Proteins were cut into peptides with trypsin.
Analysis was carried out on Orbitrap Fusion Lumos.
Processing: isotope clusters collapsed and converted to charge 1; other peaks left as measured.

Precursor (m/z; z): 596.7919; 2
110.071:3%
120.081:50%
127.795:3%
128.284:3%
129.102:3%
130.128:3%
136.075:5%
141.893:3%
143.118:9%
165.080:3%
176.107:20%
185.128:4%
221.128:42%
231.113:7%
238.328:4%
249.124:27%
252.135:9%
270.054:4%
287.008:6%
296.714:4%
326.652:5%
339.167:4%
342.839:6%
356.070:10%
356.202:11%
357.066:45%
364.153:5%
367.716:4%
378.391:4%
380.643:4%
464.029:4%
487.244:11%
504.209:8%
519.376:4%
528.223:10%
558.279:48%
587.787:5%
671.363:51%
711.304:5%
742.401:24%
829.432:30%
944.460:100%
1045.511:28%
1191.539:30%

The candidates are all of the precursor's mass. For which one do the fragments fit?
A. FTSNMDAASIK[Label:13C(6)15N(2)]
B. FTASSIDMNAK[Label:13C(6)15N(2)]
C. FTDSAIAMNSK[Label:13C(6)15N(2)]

C: FTDSAIAMNSK[Label:13C(6)15N(2)]. How many b and y ions does each candidate match? 3 for A, 3 for B and 10 for C.

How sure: near certain
Annotation:
120.081	imm F
185.128	internal-AI
221.128	a2
231.113	b2-H2O
249.124	b2
356.202	y3
364.153	b3
487.244	y4
504.209	b5-H2O
558.279	y5
587.787	parent-H2O 2+
671.363	y6
742.401	y7
829.432	y8
944.460	y9
1045.511	y10